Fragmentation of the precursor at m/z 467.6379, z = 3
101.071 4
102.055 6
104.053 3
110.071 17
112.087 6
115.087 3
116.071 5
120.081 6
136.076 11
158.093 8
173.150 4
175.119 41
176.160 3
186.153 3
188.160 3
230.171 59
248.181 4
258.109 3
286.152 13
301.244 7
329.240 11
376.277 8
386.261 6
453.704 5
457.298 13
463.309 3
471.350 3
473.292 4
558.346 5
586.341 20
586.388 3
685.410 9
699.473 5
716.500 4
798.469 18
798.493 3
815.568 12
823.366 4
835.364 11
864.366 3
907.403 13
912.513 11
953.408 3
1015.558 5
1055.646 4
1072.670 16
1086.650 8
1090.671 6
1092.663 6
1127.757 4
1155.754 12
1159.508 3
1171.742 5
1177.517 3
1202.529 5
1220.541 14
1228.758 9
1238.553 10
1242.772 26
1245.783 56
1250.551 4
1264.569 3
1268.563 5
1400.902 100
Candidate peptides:
1. [TMT6plex]-VQEVLK[TMT6plex]AR (almost certain)
Modified residues: a TMT 6/10/11-plex tag on the N-terminus and a TMT 6/10/11-plex tag on K6
Monoisotopic mass: 1399.8917 Da
Error: +0.1 ppm
Matched intensity: 51%
Precursor neutral mass: 1399.892 Da
Matched peaks: imm(Q) 101.071; imm(E) 102.055; imm(R-17) 112.087; y1-17 158.093; y1 175.119; intact tag 230.171; a1 301.244; b1 329.240; b2 457.298; a3 558.346; b3 586.341; y3-17 586.388; b4 685.410; y4-17 699.473; y4 716.500; b5 798.493; y5 815.568; y7-17 1055.646; y7 1072.670; a6 1127.757; b6 1155.754; precursor 1400.902

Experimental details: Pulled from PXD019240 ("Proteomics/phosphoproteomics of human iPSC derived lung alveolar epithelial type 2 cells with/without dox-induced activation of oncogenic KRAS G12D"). Taxonomy: Homo sapiens. Conditions of this sample: strain: iPSC line with NKX2-1 GFP and SFTPC tdTomato reporters; material: iPSC-derived alveolar epithelial type 2 cells; genotype: doxycycline-inducible KRAS G12D in AAVS1; extract: whole proteome; tmt mix: doxycycline vs vehicle. Protease used: trypsin. Instrument for these spectra: Q Exactive HF-X. These are deconvoluted peaks, so an ion of higher charge, the precursor included, can appear at its 1+ m/z.